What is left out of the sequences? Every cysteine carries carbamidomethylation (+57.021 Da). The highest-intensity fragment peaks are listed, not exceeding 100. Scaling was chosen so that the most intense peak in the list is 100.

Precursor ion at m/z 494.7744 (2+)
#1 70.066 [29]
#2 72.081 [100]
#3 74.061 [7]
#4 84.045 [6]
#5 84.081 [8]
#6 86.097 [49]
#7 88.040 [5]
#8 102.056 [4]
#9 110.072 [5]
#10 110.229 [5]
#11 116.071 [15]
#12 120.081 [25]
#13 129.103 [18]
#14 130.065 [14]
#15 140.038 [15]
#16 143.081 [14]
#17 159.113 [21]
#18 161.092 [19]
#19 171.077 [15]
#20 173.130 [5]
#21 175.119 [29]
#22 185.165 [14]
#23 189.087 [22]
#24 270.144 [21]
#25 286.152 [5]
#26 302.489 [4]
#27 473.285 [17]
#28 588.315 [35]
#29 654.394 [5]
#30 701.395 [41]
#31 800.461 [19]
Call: STVLDNLAR (prob. 0.99)
Elemental formula: C41H73N13O15
Theoretical neutral mass: 987.5349 Da
Mass error: -0.7 ppm
Residues the ladder does not order: S1-T2, N6-A8
Marked peaks: 72.081 = imm(V), 74.061 = imm(T), 86.097 = imm(L/I), 88.040 = imm(D), 161.092 = a2, 171.077 = b2-18, 175.119 = y1, 189.087 = b2, 270.144 = b3-18, 473.285 = y4, 588.315 = y5, 701.395 = y6, 800.461 = y7

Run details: Source species: Microbacterium sp. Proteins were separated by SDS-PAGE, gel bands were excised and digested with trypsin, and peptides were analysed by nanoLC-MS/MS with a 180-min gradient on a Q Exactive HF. The proteins had been digested by trypsin. Tandem mass spectra were obtained on Q Exactive HF.